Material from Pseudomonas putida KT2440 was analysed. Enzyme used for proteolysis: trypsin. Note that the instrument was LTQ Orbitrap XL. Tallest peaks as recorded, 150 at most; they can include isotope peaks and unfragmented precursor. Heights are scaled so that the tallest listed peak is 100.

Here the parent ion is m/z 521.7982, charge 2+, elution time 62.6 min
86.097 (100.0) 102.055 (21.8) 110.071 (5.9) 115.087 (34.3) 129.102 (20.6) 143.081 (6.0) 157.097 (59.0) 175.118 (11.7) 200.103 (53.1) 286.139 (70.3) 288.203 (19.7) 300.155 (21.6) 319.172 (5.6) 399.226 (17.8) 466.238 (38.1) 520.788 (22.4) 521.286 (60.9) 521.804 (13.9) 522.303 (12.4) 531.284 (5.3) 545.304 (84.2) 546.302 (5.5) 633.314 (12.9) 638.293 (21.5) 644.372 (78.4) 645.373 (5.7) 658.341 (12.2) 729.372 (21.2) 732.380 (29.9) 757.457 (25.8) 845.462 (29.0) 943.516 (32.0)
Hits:
1) VGELVANAAAK - 90%
Mods: none | Precursor mass error: -0.0 ppm | Matched intensity: 61%
Annotation:
ion	m/z
imm(L/I)	86.10
imm(E)	102.06
internal AA-CO	115.09
a2	129.10
internal AA	143.08
b2	157.10
b3	286.14
internal GEL	300.16
b4	399.23
y6	545.30
y6 isotope	546.30
y7	644.37
y7 isotope	645.37
y8	757.46
y10	943.52